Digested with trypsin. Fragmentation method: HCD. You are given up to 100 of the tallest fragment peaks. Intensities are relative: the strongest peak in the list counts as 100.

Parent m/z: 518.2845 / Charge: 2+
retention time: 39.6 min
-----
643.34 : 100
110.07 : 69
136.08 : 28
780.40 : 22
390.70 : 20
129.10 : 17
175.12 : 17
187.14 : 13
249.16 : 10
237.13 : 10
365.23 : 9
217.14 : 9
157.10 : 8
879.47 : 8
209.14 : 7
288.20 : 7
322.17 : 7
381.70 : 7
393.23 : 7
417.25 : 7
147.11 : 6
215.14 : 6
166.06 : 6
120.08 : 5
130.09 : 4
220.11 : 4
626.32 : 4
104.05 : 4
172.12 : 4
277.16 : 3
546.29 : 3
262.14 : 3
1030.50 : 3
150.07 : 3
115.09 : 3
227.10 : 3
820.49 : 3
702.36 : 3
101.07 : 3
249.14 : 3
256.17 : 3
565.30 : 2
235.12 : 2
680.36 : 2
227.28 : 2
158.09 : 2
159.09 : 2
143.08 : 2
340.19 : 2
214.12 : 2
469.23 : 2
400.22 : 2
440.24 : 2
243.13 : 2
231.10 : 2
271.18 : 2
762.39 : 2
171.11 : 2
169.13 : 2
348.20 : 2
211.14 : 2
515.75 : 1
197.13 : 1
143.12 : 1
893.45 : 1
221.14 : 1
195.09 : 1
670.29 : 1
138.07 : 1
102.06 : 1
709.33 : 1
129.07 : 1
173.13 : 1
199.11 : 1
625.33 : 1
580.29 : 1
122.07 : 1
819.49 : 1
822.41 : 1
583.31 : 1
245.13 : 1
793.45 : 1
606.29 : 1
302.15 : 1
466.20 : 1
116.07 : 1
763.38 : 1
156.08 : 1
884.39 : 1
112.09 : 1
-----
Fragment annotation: y1 +R (175.12), y3 +LE (417.25), y4 +E (546.29), y5 +P (643.34), y5 2+ (322.17), y6 +H (780.40), y6 2+ (390.70), y7 +V (879.47), y7 2+ (440.24), b2 +GV (157.10), b3 +V (256.17), b4 +H (393.23), y1-NH3 (158.09), y3-NH3 (400.22), y5-H2O (625.33), y5-NH3 (626.32), y6-H2O (762.39), y6-NH3 (763.38), y6-H2O 2+ (381.70), a2 (129.10), a4 (365.23), internal PE-CO (199.11), internal VH-CO (209.14), internal EL-CO (215.14), internal PE (227.10), internal HP (235.12), internal VH (237.13), internal EL (243.13), internal PEL (340.19), internal PELE (469.23), imm(E) (102.06), imm(H) (110.07), imm(R-NH3) (112.09)
Top hit: GVVHPELER [highly likely]
Modified residues: none; Molecular formula: C45H74N14O14; Calculated mass: 1034.5509 Da; Precursor mass error: +3.4 ppm; Matched intensity: 66%; Backbone bonds with an ion: 6 of 8; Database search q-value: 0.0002; Neutral mass: 1034.554 Da; Peptide ends: one end was not made by the enzyme; Stretches of unproven order: G1-V2, L7-E8